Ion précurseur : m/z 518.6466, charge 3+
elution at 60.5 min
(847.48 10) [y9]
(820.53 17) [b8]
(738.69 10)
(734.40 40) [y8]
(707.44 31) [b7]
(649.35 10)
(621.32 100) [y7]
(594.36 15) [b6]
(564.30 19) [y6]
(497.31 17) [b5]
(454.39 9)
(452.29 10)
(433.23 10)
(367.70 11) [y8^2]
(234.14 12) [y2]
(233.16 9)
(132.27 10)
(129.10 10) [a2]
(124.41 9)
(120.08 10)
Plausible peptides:
1. VGLNIPLLIGGATTSK	fairly high
Precursor error: -0.6 ppm; Cleavages seen: 7 of 15; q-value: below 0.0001; From protein: Probable methionine synthase (metr-1, Q09582); Protein positions: 840-855; Protein's organism: Caenorhabditis elegans; Observed mass: 1552.918 Da

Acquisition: The analysed material came from Caenorhabditis elegans. Experimental condition: material: embryos; treatment: heat stress (26 °C); extract: GFP-Trap immunoprecipitation. Protease: trypsin. These are HCD spectra acquired on Orbitrap Exploris 480.